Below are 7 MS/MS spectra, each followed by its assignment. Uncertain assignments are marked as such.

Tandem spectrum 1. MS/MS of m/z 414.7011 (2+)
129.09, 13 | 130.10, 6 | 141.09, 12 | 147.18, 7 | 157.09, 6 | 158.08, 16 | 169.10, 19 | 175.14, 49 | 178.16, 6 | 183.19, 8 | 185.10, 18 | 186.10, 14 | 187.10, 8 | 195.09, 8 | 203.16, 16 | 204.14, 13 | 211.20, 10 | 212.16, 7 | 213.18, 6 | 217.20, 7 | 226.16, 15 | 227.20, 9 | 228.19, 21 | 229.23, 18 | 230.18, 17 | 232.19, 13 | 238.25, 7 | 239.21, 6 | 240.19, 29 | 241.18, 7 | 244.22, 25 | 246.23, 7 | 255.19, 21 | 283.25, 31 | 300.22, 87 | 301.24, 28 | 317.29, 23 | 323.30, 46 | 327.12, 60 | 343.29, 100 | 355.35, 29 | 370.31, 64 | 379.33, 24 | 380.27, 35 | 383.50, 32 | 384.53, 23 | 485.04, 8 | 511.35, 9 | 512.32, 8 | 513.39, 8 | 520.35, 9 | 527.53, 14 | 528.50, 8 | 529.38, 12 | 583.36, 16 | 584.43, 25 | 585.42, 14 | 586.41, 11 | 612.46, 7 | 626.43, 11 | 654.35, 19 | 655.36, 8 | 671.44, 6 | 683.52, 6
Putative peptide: (fo)-RDDPAAR
How sure: likely
Ions assigned:
129.09, 13 unknown | 130.10, 6 unknown | 141.09, 12 unknown | 147.18, 7 unknown | 157.09, 6 unknown | 158.08, 16 unknown | 169.10, 19 unknown | 175.14, 49 y1 | 178.16, 6 unknown | 183.19, 8 unknown | 185.10, 18 b1 | 186.10, 14 unknown | 187.10, 8 unknown | 195.09, 8 unknown | 203.16, 16 unknown | 204.14, 13 unknown | 211.20, 10 unknown | 212.16, 7 unknown | 213.18, 6 unknown | 217.20, 7 unknown | 226.16, 15 unknown | 227.20, 9 unknown | 228.19, 21 y2-18 | 229.23, 18 unknown | 230.18, 17 unknown | 232.19, 13 unknown | 238.25, 7 unknown | 239.21, 6 unknown | 240.19, 29 unknown | 241.18, 7 unknown | 244.22, 25 unknown | 246.23, 7 y2 | 255.19, 21 unknown | 283.25, 31 b2-17 or b5-18(2+) | 300.22, 87 b2 | 301.24, 28 unknown | 317.29, 23 y3 | 323.30, 46 unknown | 327.12, 60 unknown | 343.29, 100 unknown | 355.35, 29 unknown | 370.31, 64 unknown | 379.33, 24 unknown | 380.27, 35 unknown | 383.50, 32 unknown | 384.53, 23 unknown | 485.04, 8 unknown | 511.35, 9 y5-18 | 512.32, 8 unknown | 513.39, 8 unknown | 520.35, 9 unknown | 527.53, 14 unknown | 528.50, 8 unknown | 529.38, 12 y5 | 583.36, 16 b5 | 584.43, 25 unknown | 585.42, 14 unknown | 586.41, 11 unknown | 612.46, 7 unknown | 626.43, 11 unknown | 654.35, 19 b6 | 655.36, 8 b6 isotope | 671.44, 6 unknown | 683.52, 6 unknown

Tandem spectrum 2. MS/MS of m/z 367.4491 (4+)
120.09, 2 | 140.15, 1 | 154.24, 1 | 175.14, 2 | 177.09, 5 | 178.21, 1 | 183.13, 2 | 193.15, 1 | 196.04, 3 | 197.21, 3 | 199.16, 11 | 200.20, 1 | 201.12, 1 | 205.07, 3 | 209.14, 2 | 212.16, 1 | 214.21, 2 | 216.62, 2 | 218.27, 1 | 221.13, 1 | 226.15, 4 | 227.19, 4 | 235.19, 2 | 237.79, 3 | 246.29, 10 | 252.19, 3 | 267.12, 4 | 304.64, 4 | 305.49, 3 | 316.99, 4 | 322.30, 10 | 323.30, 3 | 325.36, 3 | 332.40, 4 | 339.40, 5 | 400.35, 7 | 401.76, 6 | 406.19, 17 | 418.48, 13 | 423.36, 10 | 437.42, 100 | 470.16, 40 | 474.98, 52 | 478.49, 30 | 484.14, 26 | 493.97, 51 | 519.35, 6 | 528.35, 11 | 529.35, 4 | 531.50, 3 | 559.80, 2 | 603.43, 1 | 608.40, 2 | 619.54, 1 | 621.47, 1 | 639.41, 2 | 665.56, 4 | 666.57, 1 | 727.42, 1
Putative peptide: STSFLPMAILGSSR
How sure: possible
Ions assigned:
120.09, 2 immonium F | 140.15, 1 unknown | 154.24, 1 unknown | 175.14, 2 unknown | 177.09, 5 unknown | 178.21, 1 unknown | 183.13, 2 unknown | 193.15, 1 unknown | 196.04, 3 unknown | 197.21, 3 unknown | 199.16, 11 unknown | 200.20, 1 unknown | 201.12, 1 unknown | 205.07, 3 unknown | 209.14, 2 unknown | 212.16, 1 unknown | 214.21, 2 unknown | 216.62, 2 unknown | 218.27, 1 unknown | 221.13, 1 unknown | 226.15, 4 unknown | 227.19, 4 unknown | 235.19, 2 unknown | 237.79, 3 unknown | 246.29, 10 unknown | 252.19, 3 unknown | 267.12, 4 unknown | 304.64, 4 unknown | 305.49, 3 unknown | 316.99, 4 unknown | 322.30, 10 unknown | 323.30, 3 unknown | 325.36, 3 unknown | 332.40, 4 unknown | 339.40, 5 unknown | 400.35, 7 unknown | 401.76, 6 unknown | 406.19, 17 y4 | 418.48, 13 b8(2+) | 423.36, 10 b4 | 437.42, 100 unknown | 470.16, 40 unknown | 474.98, 52 b9(2+) | 478.49, 30 unknown | 484.14, 26 unknown | 493.97, 51 unknown | 519.35, 6 y5 | 528.35, 11 unknown | 529.35, 4 unknown | 531.50, 3 b10(2+) | 559.80, 2 unknown | 603.43, 1 unknown | 608.40, 2 unknown | 619.54, 1 unknown | 621.47, 1 unknown | 639.41, 2 unknown | 665.56, 4 unknown | 666.57, 1 unknown | 727.42, 1 unknown

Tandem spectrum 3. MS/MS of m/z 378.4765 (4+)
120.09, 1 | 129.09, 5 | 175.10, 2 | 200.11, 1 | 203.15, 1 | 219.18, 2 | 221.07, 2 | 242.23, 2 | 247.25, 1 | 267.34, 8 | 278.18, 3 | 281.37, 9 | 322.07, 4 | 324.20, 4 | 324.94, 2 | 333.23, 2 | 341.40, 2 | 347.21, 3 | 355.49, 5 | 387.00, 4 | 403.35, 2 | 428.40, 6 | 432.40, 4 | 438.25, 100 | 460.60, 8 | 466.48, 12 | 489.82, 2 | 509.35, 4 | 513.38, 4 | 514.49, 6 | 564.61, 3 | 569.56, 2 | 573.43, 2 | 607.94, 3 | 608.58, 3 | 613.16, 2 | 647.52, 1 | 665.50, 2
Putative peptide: AKPSVRPKPFLN(deam)R
How sure: probable
Modifications: deamidation on N12 | Share of listed intensity explained: 54% | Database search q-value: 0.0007
Ions assigned:
120.09, 1 unknown | 129.09, 5 unknown | 175.10, 2 unknown | 200.11, 1 unknown | 203.15, 1 unknown | 219.18, 2 unknown | 221.07, 2 unknown | 242.23, 2 b5(2+) | 247.25, 1 unknown | 267.34, 8 unknown | 278.18, 3 unknown | 281.37, 9 unknown | 322.07, 4 unknown | 324.20, 4 y5(2+) | 324.94, 2 unknown | 333.23, 2 unknown | 341.40, 2 unknown | 347.21, 3 unknown | 355.49, 5 unknown | 387.00, 4 unknown | 403.35, 2 unknown | 428.40, 6 unknown | 432.40, 4 unknown | 438.25, 100 y11(3+) | 460.60, 8 unknown | 466.48, 12 b5-17 | 489.82, 2 unknown | 509.35, 4 unknown | 513.38, 4 unknown | 514.49, 6 unknown | 564.61, 3 y9(2+) | 569.56, 2 unknown | 573.43, 2 unknown | 607.94, 3 y10(2+) | 608.58, 3 unknown | 613.16, 2 unknown | 647.52, 1 unknown | 665.50, 2 unknown

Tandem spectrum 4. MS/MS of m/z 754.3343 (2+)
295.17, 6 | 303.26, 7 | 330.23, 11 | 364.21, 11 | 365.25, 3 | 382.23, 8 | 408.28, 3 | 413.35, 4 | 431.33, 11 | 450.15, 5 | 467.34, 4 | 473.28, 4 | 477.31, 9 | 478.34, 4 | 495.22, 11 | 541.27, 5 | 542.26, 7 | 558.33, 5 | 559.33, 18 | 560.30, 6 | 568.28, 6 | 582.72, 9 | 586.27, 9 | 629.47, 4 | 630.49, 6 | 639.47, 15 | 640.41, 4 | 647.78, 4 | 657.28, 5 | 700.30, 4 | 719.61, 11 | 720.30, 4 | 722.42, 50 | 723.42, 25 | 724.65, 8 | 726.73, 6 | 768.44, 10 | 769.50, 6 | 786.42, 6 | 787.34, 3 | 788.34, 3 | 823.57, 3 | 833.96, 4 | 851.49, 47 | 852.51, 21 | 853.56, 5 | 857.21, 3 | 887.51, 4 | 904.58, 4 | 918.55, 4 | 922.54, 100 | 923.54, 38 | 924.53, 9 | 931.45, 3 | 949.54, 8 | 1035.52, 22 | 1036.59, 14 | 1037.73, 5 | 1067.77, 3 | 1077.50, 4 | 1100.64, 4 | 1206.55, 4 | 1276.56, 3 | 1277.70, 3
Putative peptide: S(-h2o)GDAC(cam)IAEYQQAGR
How sure: likely
Other contenders: SGD(-h2o)AC(cam)IAEYQQAGR [unlikely]
Ions assigned (top candidate):
295.17, 6 b4-18 | 303.26, 7 y3 | 330.23, 11 unknown | 364.21, 11 unknown | 365.25, 3 unknown | 382.23, 8 unknown | 408.28, 3 unknown | 413.35, 4 y4-18 | 431.33, 11 y4 | 450.15, 5 unknown | 467.34, 4 unknown | 473.28, 4 b5 | 477.31, 9 unknown | 478.34, 4 unknown | 495.22, 11 unknown | 541.27, 5 y5-18 | 542.26, 7 y5-17 | 558.33, 5 a6 | 559.33, 18 y5 | 560.30, 6 y5 isotope | 568.28, 6 b6-18 | 582.72, 9 unknown | 586.27, 9 b6 | 629.47, 4 unknown | 630.49, 6 unknown | 639.47, 15 b7-18 | 640.41, 4 b7-18 isotope | 647.78, 4 unknown | 657.28, 5 b7 | 700.30, 4 unknown | 719.61, 11 unknown | 720.30, 4 unknown | 722.42, 50 y6 | 723.42, 25 y6 isotope | 724.65, 8 unknown | 726.73, 6 unknown | 768.44, 10 b8-18 | 769.50, 6 b8-18 isotope | 786.42, 6 b8 | 787.34, 3 b8 isotope | 788.34, 3 unknown | 823.57, 3 unknown | 833.96, 4 unknown | 851.49, 47 y7 | 852.51, 21 y7 isotope | 853.56, 5 unknown | 857.21, 3 unknown | 887.51, 4 unknown | 904.58, 4 y8-18 | 918.55, 4 unknown | 922.54, 100 y8 | 923.54, 38 y8 isotope | 924.53, 9 unknown | 931.45, 3 b9-18 | 949.54, 8 b9 | 1035.52, 22 y9 | 1036.59, 14 y9 isotope | 1037.73, 5 unknown | 1067.77, 3 unknown | 1077.50, 4 b10 | 1100.64, 4 unknown | 1206.55, 4 unknown | 1276.56, 3 b12 | 1277.70, 3 unknown

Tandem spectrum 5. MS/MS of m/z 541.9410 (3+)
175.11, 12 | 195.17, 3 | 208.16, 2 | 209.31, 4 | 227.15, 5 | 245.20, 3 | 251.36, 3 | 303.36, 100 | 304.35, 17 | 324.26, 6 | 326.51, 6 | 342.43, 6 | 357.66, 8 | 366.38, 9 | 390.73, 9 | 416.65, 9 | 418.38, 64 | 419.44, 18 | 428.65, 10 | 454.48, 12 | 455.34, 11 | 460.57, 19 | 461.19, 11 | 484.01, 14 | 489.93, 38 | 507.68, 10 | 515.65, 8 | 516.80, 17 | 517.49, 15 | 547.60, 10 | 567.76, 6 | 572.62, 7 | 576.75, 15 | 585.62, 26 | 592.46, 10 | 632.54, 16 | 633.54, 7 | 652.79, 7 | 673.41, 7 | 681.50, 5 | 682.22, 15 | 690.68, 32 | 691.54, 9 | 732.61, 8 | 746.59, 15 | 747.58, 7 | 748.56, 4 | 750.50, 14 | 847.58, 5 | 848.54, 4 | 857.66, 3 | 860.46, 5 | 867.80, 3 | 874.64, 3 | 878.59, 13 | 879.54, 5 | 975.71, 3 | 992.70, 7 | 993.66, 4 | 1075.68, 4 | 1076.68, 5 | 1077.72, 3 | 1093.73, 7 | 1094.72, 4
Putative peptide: ESSSRSGLSRSSNLR with an M+1 precursor
How sure: unlikely
Ions assigned:
175.11, 12 y1 | 195.17, 3 unknown | 208.16, 2 unknown | 209.31, 4 unknown | 227.15, 5 unknown | 245.20, 3 unknown | 251.36, 3 unknown | 303.36, 100 unknown | 304.35, 17 unknown | 324.26, 6 unknown | 326.51, 6 unknown | 342.43, 6 unknown | 357.66, 8 unknown | 366.38, 9 unknown | 390.73, 9 unknown | 416.65, 9 unknown | 418.38, 64 unknown | 419.44, 18 unknown | 428.65, 10 unknown | 454.48, 12 unknown | 455.34, 11 unknown | 460.57, 19 unknown | 461.19, 11 unknown | 484.01, 14 b14(3+) | 489.93, 38 unknown | 507.68, 10 unknown | 515.65, 8 unknown | 516.80, 17 unknown | 517.49, 15 unknown | 547.60, 10 b5 | 567.76, 6 unknown | 572.62, 7 unknown | 576.75, 15 y5 | 585.62, 26 unknown | 592.46, 10 unknown | 632.54, 16 unknown | 633.54, 7 unknown | 652.79, 7 unknown | 673.41, 7 unknown | 681.50, 5 unknown | 682.22, 15 unknown | 690.68, 32 unknown | 691.54, 9 unknown | 732.61, 8 y6 | 746.59, 15 unknown | 747.58, 7 unknown | 748.56, 4 unknown | 750.50, 14 unknown | 847.58, 5 unknown | 848.54, 4 unknown | 857.66, 3 unknown | 860.46, 5 unknown | 867.80, 3 unknown | 874.64, 3 b9-17 | 878.59, 13 unknown | 879.54, 5 unknown | 975.71, 3 unknown | 992.70, 7 unknown | 993.66, 4 unknown | 1075.68, 4 unknown | 1076.68, 5 y10 | 1077.72, 3 y10 isotope | 1093.73, 7 unknown | 1094.72, 4 unknown

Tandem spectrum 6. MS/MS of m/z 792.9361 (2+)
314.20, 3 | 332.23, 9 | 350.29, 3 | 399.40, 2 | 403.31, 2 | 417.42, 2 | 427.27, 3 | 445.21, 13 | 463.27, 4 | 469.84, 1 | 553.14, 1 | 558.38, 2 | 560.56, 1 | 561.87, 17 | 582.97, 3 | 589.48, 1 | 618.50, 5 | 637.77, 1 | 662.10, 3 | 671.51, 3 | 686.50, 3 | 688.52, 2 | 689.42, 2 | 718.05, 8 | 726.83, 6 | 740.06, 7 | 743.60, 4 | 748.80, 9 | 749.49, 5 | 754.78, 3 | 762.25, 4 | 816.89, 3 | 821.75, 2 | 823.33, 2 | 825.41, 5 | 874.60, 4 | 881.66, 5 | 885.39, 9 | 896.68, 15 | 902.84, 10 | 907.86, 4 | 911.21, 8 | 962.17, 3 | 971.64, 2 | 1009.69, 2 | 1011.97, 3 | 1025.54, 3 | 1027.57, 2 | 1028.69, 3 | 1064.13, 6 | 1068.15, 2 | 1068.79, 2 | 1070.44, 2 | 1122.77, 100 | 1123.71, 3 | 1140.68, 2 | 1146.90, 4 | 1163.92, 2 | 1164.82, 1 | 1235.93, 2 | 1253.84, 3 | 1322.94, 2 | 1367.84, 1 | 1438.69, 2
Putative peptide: (ac)-GYSLPEPIQLLNAK
How sure: probable
Modifications: acetylation on the N-terminus | Share of listed intensity explained: 59% | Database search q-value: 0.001
Ions assigned:
314.20, 3 y3-18 | 332.23, 9 y3 or b3-18 | 350.29, 3 b3 | 399.40, 2 unknown | 403.31, 2 unknown | 417.42, 2 unknown | 427.27, 3 y4-18 | 445.21, 13 y4 or b4-18 | 463.27, 4 b4 | 469.84, 1 unknown | 553.14, 1 unknown | 558.38, 2 y5 | 560.56, 1 unknown | 561.87, 17 y10(2+) | 582.97, 3 unknown | 589.48, 1 unknown | 618.50, 5 y11(2+) | 637.77, 1 unknown | 662.10, 3 y12(2+) | 671.51, 3 b6-18 | 686.50, 3 y6 | 688.52, 2 unknown | 689.42, 2 b6 | 718.05, 8 unknown | 726.83, 6 unknown | 740.06, 7 unknown | 743.60, 4 y13(2+) | 748.80, 9 unknown | 749.49, 5 unknown | 754.78, 3 unknown | 762.25, 4 unknown | 816.89, 3 unknown | 821.75, 2 unknown | 823.33, 2 unknown | 825.41, 5 unknown | 874.60, 4 unknown | 881.66, 5 b8-18 | 885.39, 9 unknown | 896.68, 15 y8 | 902.84, 10 unknown | 907.86, 4 unknown | 911.21, 8 unknown | 962.17, 3 unknown | 971.64, 2 unknown | 1009.69, 2 unknown | 1011.97, 3 unknown | 1025.54, 3 y9 | 1027.57, 2 b9 | 1028.69, 3 unknown | 1064.13, 6 unknown | 1068.15, 2 unknown | 1068.79, 2 unknown | 1070.44, 2 unknown | 1122.77, 100 y10 | 1123.71, 3 unknown | 1140.68, 2 b10 | 1146.90, 4 unknown | 1163.92, 2 unknown | 1164.82, 1 unknown | 1235.93, 2 unknown | 1253.84, 3 b11 | 1322.94, 2 unknown | 1367.84, 1 b12 | 1438.69, 2 unknown

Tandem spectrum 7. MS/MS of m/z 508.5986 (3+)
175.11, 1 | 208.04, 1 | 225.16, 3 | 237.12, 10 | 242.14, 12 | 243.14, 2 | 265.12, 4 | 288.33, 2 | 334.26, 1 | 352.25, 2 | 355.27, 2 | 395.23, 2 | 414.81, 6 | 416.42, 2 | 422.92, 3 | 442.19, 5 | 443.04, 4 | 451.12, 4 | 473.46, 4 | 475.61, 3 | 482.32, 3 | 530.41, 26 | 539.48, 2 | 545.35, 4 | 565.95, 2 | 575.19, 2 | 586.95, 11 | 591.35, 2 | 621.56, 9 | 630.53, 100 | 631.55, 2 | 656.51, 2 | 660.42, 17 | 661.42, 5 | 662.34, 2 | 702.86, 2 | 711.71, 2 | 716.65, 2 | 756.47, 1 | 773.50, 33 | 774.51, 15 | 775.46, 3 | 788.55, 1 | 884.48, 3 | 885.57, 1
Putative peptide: TYSLGSALRPS(fo)TSR
How sure: possible
Other contenders: TYSLGSALRPSTS(fo)R [unlikely]; TYSLGSALRPST(fo)SR [unlikely]
Ions assigned (top candidate):
175.11, 1 unknown | 208.04, 1 unknown | 225.16, 3 unknown | 237.12, 10 a2 | 242.14, 12 unknown | 243.14, 2 unknown | 265.12, 4 b2 | 288.33, 2 unknown | 334.26, 1 unknown | 352.25, 2 unknown | 355.27, 2 unknown | 395.23, 2 unknown | 414.81, 6 unknown | 416.42, 2 unknown | 422.92, 3 y7(2+) | 442.19, 5 unknown | 443.04, 4 unknown | 451.12, 4 unknown | 473.46, 4 unknown | 475.61, 3 unknown | 482.32, 3 unknown | 530.41, 26 y10(2+) | 539.48, 2 unknown | 545.35, 4 unknown | 565.95, 2 unknown | 575.19, 2 y5 | 586.95, 11 y11(2+) | 591.35, 2 b6-18 | 621.56, 9 y12-18(2+) | 630.53, 100 y12(2+) | 631.55, 2 unknown | 656.51, 2 unknown | 660.42, 17 unknown | 661.42, 5 unknown | 662.34, 2 unknown | 702.86, 2 unknown | 711.71, 2 unknown | 716.65, 2 unknown | 756.47, 1 unknown | 773.50, 33 unknown | 774.51, 15 unknown | 775.46, 3 unknown | 788.55, 1 unknown | 884.48, 3 unknown | 885.57, 1 unknown

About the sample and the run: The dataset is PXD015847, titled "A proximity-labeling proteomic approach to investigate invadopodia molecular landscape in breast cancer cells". Sample: Homo sapiens. For digestion, trypsin was used. The instrument in this experiment was LTQ Orbitrap Velos. The fragment scans are low resolution (about ±0.5 m/z).